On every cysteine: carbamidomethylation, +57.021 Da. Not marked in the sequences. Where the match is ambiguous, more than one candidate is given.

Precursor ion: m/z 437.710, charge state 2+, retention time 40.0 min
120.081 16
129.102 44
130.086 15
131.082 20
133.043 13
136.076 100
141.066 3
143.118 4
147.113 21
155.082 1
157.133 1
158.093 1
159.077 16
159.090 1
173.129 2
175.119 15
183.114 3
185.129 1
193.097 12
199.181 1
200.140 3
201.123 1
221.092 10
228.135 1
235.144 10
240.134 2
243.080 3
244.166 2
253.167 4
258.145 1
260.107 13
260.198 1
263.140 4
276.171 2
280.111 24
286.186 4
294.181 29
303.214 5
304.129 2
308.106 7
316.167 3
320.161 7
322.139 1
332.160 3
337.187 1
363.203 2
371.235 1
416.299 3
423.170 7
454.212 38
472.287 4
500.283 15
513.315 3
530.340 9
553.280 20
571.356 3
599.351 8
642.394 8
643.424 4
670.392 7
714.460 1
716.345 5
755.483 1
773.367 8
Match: TGYVCFK (prob. 99%)
Modified residues: only the fixed ones
Molecular formula: C40H59N9O11S
Calculated mass: 873.4055 Da
Matched intensity: 77%
Bonds covered: 6 of 6
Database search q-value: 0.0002
Taxon: Treponema denticola
Observed mass: 873.405 Da
Stretches of unproven order: none
Fragment assignments: y1 (147.113), y2 (294.181), y3 (454.212), y4 (553.280), y5 (716.345), y6 (773.367), b2 (159.077), b3 (322.139), y1-H2O (129.102), y1-NH3 (130.086), y2-H2O (276.171), b2-H2O (141.066), b3-H2O (304.129), a2 (131.082), internal-GY-CO (193.097), internal-GY (221.092), internal-YV-CO (235.144), internal-VC (260.107), internal-YV (263.140), internal-CF-CO (280.111), internal-CF (308.106), internal-GYV (320.161), internal-YVC (423.170), immonium F (120.081), immonium C(cam) (133.043), immonium Y (136.076)

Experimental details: In terms of species, the sample is from Treponema denticola ATCC 35405. Sample details: strain: ATCC 35405. The digest was prepared with trypsin. Run on Q Exactive.